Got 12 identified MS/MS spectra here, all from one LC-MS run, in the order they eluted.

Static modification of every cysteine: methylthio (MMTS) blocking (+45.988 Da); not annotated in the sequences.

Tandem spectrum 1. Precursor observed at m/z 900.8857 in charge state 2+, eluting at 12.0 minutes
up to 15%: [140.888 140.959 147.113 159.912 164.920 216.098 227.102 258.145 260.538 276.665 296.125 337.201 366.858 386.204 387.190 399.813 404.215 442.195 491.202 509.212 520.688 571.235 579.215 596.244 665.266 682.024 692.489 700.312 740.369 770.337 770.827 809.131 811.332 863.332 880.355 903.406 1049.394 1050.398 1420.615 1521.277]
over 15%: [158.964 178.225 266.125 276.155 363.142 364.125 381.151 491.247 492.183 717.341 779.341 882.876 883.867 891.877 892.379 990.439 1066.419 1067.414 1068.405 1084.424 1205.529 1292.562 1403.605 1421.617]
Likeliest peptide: QDHQSSQSGEPESQEK
Posterior probability: 0.99
Interpreted peaks: 147.113 is y1; 216.098 is a2; 227.102 is internal EP; 258.145 is y2-H2O; 266.125 is internal HQ; 276.155 is y2; 363.142 is b3-H2O; 364.125 is b3-NH3; 381.151 is b3; 386.204 is y3-H2O; 387.190 is y3-NH3; 404.215 is y3; 442.195 is internal PESQ; 491.202 is b4-H2O; 491.247 is y4; 492.183 is b4-NH3; 509.212 is b4; 571.235 is internal PESQE; 579.215 is b5-NH3; 596.244 is b5; 665.266 is b6-H2O; 700.312 is y6-NH3; 717.341 is y6; 770.337 is y14-H2O++; 770.827 is y14-NH3++; 779.341 is y14++; 811.332 is b7; 880.355 is b8-H2O; 891.877 is parent-H2O++; 892.379 is parent-NH3++; 903.406 is y8; 990.439 is y9; 1066.419 is b10-H2O; 1084.424 is b10; 1205.529 is y11; 1292.562 is y12; 1403.605 is y13-NH3; 1420.615 is y13; 1421.617 is y13 13C

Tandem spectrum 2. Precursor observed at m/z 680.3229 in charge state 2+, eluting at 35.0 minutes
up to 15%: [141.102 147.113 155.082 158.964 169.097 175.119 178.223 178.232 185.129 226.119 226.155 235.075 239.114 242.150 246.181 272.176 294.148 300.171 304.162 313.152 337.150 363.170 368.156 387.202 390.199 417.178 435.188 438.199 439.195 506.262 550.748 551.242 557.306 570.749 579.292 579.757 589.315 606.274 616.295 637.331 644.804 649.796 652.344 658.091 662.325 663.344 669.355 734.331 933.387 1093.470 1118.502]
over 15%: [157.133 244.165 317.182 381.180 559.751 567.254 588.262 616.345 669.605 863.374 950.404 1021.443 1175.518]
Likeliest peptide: ALGPASEQSENEK
Posterior probability: 0.99
Interpreted peaks: 147.113 is y1; 157.133 is a2; 185.129 is b2; 226.119 is internal GPA; 242.150 is b3; 313.152 is internal GPAS; 390.199 is y3; 550.748 is y10-H2O++; 551.242 is y10-NH3++; 559.751 is y10++; 588.262 is y11++; 606.274 is y5; 644.804 is y12++; 734.331 is y6; 863.374 is y7; 933.387 is y8-NH3; 950.404 is y8; 1021.443 is y9; 1118.502 is y10; 1175.518 is y11

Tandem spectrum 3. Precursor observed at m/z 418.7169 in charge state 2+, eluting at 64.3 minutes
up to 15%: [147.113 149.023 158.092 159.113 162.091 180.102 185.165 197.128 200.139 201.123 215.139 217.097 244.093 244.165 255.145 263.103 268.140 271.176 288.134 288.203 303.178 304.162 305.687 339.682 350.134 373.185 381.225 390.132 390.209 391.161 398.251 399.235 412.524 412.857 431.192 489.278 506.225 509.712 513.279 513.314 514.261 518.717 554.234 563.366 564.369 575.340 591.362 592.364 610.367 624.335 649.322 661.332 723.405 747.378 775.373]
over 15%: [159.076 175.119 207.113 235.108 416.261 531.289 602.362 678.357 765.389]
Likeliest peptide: ASFDQLR
Posterior probability: 0.99
Interpreted peaks: 158.092 is y1-NH3; 159.076 is b2; 175.119 is y1; 207.113 is internal SF-CO; 217.097 is internal SF-H2O; 235.108 is internal SF; 244.093 is internal DQ; 263.103 is internal FD; 271.176 is y2-NH3; 288.134 is b3-H2O; 288.203 is y2; 339.682 is y5++; 350.134 is internal SFD; 391.161 is internal FDQ; 398.251 is y3-H2O; 399.235 is y3-NH3; 416.261 is y3; 513.279 is y4-H2O; 514.261 is y4-NH3; 531.289 is y4; 661.332 is y5-NH3; 678.357 is y5; 747.378 is y6-H2O; 765.389 is y6

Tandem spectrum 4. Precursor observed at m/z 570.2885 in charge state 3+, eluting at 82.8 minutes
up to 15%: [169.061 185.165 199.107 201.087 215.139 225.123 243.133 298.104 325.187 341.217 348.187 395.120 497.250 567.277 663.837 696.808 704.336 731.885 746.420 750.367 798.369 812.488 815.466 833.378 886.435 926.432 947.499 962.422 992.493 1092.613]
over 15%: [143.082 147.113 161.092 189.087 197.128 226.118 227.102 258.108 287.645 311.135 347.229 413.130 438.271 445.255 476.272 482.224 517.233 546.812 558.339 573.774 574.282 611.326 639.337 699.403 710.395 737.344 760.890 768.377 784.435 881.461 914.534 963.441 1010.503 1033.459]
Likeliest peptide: STPPHLIPEYPESNK
Posterior probability: 0.99
Interpreted peaks: 147.113 is y1; 161.092 is a2; 189.087 is b2; 287.645 is y5++; 348.187 is y3; 445.255 is internal PPHL; 482.224 is y8++; 558.339 is internal PPHLI; 574.282 is y5; 663.837 is y11++; 737.344 is y6; 746.420 is b7; 760.890 is y13++; 963.441 is y8
Likely also present: EGEDMIAEEHFGSEK/3 at m/z 569.91, with 567.277 is y5; 704.336 is y6; 833.378 is y7; 962.422 is y8; 1033.459 is y9

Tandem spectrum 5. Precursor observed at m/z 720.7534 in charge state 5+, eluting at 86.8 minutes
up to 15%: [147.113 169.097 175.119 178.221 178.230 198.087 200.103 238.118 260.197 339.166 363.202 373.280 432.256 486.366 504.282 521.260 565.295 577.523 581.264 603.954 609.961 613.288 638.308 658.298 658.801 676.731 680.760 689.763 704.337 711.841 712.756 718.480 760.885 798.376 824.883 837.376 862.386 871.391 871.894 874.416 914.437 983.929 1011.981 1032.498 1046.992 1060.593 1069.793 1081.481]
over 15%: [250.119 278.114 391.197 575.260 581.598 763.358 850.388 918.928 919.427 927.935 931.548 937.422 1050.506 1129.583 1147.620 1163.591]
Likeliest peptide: DSDPHHHLAAPHQPNSLPASNTQSEGSDSVILLK
Posterior probability: 0.90
Interpreted peaks: 147.113 is y1; 260.197 is y2; 373.280 is y3; 486.366 is y4; 581.264 is b16+++; 581.598 is b16+++ 13C; 658.298 is b12++; 658.801 is b12++ 13C; 862.386 is b16-H2O++; 871.391 is b16++; 871.894 is b16++ 13C; 918.928 is b17-H2O++; 919.427 is b17-NH3++; 927.935 is b17++; 931.548 is y9; 1011.981 is b19++; 1046.992 is b20-NH3++; 1060.593 is y10; 1081.481 is b10; 1147.620 is y11

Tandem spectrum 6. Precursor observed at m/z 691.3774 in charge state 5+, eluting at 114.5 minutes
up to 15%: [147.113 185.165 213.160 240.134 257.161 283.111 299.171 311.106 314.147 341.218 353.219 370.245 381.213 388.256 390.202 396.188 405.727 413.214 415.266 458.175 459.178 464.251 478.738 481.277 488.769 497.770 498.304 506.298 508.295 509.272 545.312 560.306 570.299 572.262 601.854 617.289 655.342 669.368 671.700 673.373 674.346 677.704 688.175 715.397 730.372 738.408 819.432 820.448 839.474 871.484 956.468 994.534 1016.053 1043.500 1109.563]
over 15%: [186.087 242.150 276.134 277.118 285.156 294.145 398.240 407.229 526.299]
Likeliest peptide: RTSPQVLGHILKPGTTESGALSLDPSHIGDLQK
Posterior probability: 0.90
Interpreted peaks: 147.113 is y1; 257.161 is y2-H2O; 370.245 is y3-H2O; 388.256 is y3; 405.727 is y7++; 488.769 is b9++; 497.770 is y9++; 545.312 is b10++; 560.306 is y5; 570.299 is b5; 601.854 is b11++; 655.342 is y12++; 669.368 is b6; 677.704 is b20+++; 715.397 is b21+++; 819.432 is y16++; 820.448 is b24+++; 839.474 is b8; 994.534 is y9; 1016.053 is b20++; 1109.563 is y10

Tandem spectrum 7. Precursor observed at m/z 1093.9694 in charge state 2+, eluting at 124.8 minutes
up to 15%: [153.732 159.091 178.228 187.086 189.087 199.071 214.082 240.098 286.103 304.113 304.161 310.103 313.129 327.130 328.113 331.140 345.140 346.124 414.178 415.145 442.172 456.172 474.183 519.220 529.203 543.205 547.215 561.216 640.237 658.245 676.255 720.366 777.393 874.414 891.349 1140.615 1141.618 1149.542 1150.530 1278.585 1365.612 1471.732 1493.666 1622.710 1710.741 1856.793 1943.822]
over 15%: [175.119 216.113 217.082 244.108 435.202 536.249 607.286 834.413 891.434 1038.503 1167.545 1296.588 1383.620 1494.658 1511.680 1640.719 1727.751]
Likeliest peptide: GWSESEQSEEFGGGIATMER
Posterior probability: 0.99
Interpreted peaks: 159.091 is immonium W; 175.119 is y1; 189.087 is internal SE-CO; 199.071 is internal SE-H2O; 216.113 is a2; 217.082 is internal SE; 244.108 is b2; 286.103 is internal SES-H2O; 304.113 is internal SES; 304.161 is y2; 313.129 is b3-H2O; 327.130 is internal SEQ-H2O; 328.113 is internal ESE-H2O; 331.140 is b3; 345.140 is internal SEQ; 346.124 is internal ESE; 435.202 is y3; 442.172 is b4-H2O; 474.183 is internal ESEQ; 519.220 is y4-NH3; 529.203 is b5-H2O; 536.249 is y4; 547.215 is b5; 607.286 is y5; 658.245 is b6-H2O; 676.255 is b6; 720.366 is y6; 777.393 is y7; 834.413 is y8; 874.414 is y9-NH3; 891.349 is b8; 891.434 is y9; 1038.503 is y10; 1149.542 is y11-H2O; 1167.545 is y11; 1278.585 is y12-H2O; 1296.588 is y12; 1365.612 is y13-H2O; 1383.620 is y13; 1493.666 is y14-H2O; 1494.658 is y14-NH3; 1511.680 is y14; 1622.710 is y15-H2O; 1640.719 is y15; 1710.741 is y16-NH3; 1727.751 is y16; 1856.793 is y17; 1943.822 is y18

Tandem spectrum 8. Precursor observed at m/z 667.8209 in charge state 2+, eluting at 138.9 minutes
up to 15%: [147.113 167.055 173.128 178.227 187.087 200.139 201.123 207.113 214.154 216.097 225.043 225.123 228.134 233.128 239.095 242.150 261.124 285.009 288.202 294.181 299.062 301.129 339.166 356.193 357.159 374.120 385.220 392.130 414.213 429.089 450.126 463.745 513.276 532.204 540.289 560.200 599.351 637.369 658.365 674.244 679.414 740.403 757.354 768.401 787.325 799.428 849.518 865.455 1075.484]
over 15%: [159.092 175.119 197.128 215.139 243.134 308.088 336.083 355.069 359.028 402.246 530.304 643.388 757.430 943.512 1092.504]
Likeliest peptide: EICWNLQNIR
Posterior probability: 0.99
Interpreted peaks: 159.092 is immonium W; 175.119 is y1; 200.139 is internal NL-CO; 214.154 is internal LQ-CO; 215.139 is a2; 225.123 is b2-H2O; 228.134 is internal NL; 242.150 is internal LQ; 243.134 is b2; 288.202 is y2; 301.129 is internal WN; 308.088 is internal CW-CO; 336.083 is internal CW; 356.193 is internal NLQ; 374.120 is b3-H2O; 385.220 is y3-NH3; 392.130 is b3; 402.246 is y3; 414.213 is internal WNL; 450.126 is internal CWN; 463.745 is y7-NH3++; 513.276 is y4-NH3; 530.304 is y4; 560.200 is b4-H2O; 643.388 is y5; 674.244 is b5-H2O; 740.403 is y6-NH3; 757.430 is y6; 787.325 is b6-H2O; 943.512 is y7; 1075.484 is y8-NH3; 1092.504 is y8

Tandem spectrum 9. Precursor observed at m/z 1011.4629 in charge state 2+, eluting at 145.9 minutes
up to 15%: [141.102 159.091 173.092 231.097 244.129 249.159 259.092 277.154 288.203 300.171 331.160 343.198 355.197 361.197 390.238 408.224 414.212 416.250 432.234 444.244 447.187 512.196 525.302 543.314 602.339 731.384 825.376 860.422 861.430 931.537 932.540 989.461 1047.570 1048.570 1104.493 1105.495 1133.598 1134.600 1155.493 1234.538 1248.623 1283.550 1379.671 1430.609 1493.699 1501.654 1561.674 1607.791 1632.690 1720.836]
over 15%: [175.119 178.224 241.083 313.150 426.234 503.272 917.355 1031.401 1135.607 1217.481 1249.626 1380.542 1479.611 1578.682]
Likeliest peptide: YILMAFQNSEYGDDSIR
Posterior probability: 0.90
Interpreted peaks: 175.119 is y1; 249.159 is a2; 277.154 is b2; 288.203 is y2; 390.238 is b3; 503.272 is b4-H2O; 825.376 is y7; 1155.493 is y10; 1283.550 is y11; 1430.609 is y12; 1501.654 is y13; 1632.690 is y14

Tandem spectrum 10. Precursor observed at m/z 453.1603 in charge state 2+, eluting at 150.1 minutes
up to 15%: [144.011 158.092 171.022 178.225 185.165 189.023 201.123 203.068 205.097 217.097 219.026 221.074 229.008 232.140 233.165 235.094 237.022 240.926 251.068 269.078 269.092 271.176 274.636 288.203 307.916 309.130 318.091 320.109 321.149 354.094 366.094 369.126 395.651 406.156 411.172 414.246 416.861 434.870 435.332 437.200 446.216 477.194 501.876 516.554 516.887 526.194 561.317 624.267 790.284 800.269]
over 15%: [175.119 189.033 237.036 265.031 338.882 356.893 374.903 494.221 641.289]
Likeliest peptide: DCFGCLR
Posterior probability: 0.99
Interpreted peaks: 158.092 is y1-NH3; 175.119 is y1; 205.097 is internal FG; 237.036 is a2; 265.031 is b2; 271.176 is y2-NH3; 288.203 is y2; 320.109 is internal GCL; 321.149 is y5++; 354.094 is internal CFG; 395.651 is y6++; 437.200 is y3; 477.194 is y4-NH3; 494.221 is y4; 624.267 is y5-NH3; 641.289 is y5; 790.284 is y6

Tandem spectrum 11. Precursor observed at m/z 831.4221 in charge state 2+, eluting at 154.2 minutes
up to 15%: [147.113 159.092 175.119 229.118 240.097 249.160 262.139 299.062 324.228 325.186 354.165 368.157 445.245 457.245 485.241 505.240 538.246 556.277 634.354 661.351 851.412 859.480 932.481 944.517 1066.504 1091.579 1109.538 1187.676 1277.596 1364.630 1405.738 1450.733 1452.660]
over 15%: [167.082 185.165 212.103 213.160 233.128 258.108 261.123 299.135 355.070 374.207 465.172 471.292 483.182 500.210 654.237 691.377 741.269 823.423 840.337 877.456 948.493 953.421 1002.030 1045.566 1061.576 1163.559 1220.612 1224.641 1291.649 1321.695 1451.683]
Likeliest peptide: QEIAEAQQLITICR
Posterior probability: 0.90
Interpreted peaks: 175.119 is y1; 240.097 is b2-H2O; 258.108 is b2; 354.165 is b3-NH3; 538.246 is y4; 1091.579 is y9; 1220.612 is y10; 1291.649 is y11; 1321.695 is b12-NH3

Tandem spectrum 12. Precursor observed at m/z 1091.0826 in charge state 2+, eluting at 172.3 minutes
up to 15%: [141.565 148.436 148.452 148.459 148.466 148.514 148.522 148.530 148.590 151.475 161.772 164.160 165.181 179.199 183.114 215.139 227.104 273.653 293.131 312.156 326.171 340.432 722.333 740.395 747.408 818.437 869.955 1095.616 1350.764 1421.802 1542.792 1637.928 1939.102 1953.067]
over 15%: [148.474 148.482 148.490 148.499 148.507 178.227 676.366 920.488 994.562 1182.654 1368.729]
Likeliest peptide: DLLPTVSSWSTPPPSSLAGLR
Posterior probability: 0.90
Interpreted peaks: 676.366 is y13-NH3++; 920.488 is y18++; 994.562 is y10; 1095.616 is y11; 1182.654 is y12; 1368.729 is y13; 1542.792 is y15; 1953.067 is y19

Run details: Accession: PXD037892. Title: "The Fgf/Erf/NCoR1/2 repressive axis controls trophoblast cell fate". Origin (species): Mus musculus. The proteins had been digested by trypsin. The technique used to fragment the peptides was HCD.